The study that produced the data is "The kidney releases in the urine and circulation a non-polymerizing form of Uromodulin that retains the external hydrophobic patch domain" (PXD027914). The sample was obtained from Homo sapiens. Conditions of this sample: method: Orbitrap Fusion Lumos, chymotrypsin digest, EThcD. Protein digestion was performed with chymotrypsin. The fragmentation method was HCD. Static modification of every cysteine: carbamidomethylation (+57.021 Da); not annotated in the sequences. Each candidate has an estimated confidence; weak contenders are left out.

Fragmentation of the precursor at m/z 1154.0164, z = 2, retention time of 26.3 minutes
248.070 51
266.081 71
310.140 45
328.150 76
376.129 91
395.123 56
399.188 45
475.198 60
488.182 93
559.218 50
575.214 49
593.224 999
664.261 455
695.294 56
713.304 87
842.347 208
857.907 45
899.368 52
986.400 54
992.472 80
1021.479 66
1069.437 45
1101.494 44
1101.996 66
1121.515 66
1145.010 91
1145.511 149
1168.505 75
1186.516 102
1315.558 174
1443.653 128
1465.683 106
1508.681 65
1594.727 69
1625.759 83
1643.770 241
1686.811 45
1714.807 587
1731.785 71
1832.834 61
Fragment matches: 266.081 = y2+ +CS; 395.123 = y3+ +E; 593.224 = y5+ +PT; 664.261 = y6+ +A; 992.472 = y9+ +KTV; 1121.515 = y10+ +E; 1465.683 = y14+; 1594.727 = y15+ +E; 1731.785 = y16+ +H; 1832.834 = y17+ +T; 248.070 = b2+ +SC; 376.129 = b3+ +Q; 475.198 = b4+ +V; 713.304 = b6+ +TH; 842.347 = b7+ +E; 899.368 = b8+ +G; 986.400 = b9+ +S; 1186.516 = b11+ +TV; 1315.558 = b12+ +E; 1443.653 = b13+ +K; 1643.770 = b15+ +TV; 1714.807 = b16+ +A; 857.907 = b16++; 1021.479 = b19++ +PTE; 1101.494 = b20++ +C; 575.214 = y5-H2O+; 1101.996 = y20-NH3++; 559.218 = b5-NH3+; 695.294 = b6-H2O+; 1069.437 = b10-H2O+; 1168.505 = b11-H2O+; 1625.759 = b15-H2O+; 1686.811 = a16+; 1145.010 = precursor-H2O++; 1145.511 = precursor-NH3++; 310.140 = int PTE-H2O; 328.150 = int PTE; 399.188 = int APTE; 488.182 = int PTEC
Likeliest peptide: SCQVTHEGSTVEKTVAPTECS, almost certain, 99%
Error: +1.2 ppm; Cleavages seen: 16 of 20; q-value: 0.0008; Observed mass: 2306.018 Da; Stretches of unproven order: S1-C2, T10-V11, T14-V15, P17-T18